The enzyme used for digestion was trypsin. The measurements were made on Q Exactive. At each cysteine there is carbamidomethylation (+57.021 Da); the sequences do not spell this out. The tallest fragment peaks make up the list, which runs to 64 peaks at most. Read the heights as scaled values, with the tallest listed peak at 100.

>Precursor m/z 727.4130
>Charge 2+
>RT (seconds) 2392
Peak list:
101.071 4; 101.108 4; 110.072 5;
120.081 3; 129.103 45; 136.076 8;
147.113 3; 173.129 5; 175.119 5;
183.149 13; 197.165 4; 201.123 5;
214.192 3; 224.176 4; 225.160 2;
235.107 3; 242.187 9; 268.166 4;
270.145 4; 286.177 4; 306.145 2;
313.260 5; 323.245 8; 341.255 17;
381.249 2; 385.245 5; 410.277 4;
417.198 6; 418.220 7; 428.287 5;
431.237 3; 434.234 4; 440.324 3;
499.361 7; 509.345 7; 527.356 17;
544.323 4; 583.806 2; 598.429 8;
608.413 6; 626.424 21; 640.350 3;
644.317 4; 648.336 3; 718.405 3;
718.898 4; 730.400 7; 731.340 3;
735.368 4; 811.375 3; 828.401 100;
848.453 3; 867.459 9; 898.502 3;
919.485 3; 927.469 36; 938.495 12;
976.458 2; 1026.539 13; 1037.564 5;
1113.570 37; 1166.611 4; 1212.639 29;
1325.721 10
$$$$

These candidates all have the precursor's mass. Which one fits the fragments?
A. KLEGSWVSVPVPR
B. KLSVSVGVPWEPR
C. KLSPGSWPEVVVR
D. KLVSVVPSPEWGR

D, sequence KLVSVVPSPEWGR. b and y ions matched to peaks: 6 for A, 7 for B, 5 for C and 15 for D.

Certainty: very high
Matched peaks: 101.108: a1, 175.119: y1, 214.192: a2, 224.176: b2-H2O, 225.160: b2-NH3, 242.187: b2, 268.166: VSV-H2O internal, 286.177: VSV internal, 313.260: a3, 323.245: b3-H2O, 341.255: b3, 385.245: VSVV internal, 410.277: b4-H2O, 418.220: y3, 428.287: b4, 499.361: a5, 509.345: b5-H2O, 527.356: b5, 598.429: a6, 608.413: b6-H2O, 626.424: b6, 640.350: b12 2+, 644.317: y5, 718.405: precursor-H2O 2+, 718.898: precursor-NH3 2+, 811.375: y7-NH3, 828.401: y7, 927.469: y8, 1026.539: y9, 1113.570: y10, 1212.639: y11, 1325.721: y12